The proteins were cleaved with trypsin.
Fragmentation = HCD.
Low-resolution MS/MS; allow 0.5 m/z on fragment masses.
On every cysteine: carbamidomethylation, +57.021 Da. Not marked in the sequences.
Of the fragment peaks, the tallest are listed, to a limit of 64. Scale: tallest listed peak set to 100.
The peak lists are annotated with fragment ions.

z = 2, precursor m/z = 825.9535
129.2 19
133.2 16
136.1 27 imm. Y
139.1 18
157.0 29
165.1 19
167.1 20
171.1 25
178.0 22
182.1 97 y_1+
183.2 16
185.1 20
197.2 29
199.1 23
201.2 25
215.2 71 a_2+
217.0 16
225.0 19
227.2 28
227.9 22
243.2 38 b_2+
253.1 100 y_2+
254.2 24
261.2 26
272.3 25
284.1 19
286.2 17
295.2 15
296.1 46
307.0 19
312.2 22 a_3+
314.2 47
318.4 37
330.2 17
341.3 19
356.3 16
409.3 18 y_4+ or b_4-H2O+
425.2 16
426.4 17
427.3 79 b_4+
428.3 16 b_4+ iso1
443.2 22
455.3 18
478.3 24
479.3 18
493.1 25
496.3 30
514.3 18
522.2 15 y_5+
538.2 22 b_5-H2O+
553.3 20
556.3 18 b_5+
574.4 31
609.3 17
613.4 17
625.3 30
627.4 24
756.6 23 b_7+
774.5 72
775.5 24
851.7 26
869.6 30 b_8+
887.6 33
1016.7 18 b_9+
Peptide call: ELPSEISIFLLGVAY (prob. 99%)
Chemical formula: C79H123N15O23
Precursor error: +0.5 ppm
Share of listed intensity explained: 34%
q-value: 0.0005
Order taken from the database: E1-L2, P3-S4, I6-S7, L11-V13